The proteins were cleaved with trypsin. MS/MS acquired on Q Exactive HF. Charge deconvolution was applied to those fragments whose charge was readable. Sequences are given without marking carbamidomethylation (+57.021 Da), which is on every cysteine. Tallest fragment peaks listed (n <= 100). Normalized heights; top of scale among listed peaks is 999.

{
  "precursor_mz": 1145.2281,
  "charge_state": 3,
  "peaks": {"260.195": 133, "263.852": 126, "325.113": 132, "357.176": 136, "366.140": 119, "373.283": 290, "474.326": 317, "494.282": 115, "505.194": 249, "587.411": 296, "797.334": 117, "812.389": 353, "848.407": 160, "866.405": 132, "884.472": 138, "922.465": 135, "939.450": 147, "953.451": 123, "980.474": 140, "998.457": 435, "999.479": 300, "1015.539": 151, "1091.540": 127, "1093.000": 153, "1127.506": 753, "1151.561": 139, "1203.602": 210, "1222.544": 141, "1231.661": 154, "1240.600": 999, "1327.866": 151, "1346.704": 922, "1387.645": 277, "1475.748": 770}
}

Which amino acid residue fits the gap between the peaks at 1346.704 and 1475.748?
The spacing of 129.044 matches glutamate (E), whose residue mass is 129.043.

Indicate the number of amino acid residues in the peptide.
A total of 29 residues.

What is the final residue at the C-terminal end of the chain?
K, that is, lysine.

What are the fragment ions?
260.20 y2; 357.18 internal ENL; 373.28 y3; 474.33 y4; 505.19 b4; 587.41 y5; 812.39 b7; 980.47 y17 2+; 998.46 b8; 1127.51 b9; 1231.66 y11; 1240.60 b10; 1346.70 y12; 1387.65 b11; 1475.75 y13

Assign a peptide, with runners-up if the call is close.
  YPDEPPLWEIFSQENLEDSDAEEILTLLK, 0.98

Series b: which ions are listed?
b4, b7, b8, b9, b10 and b11.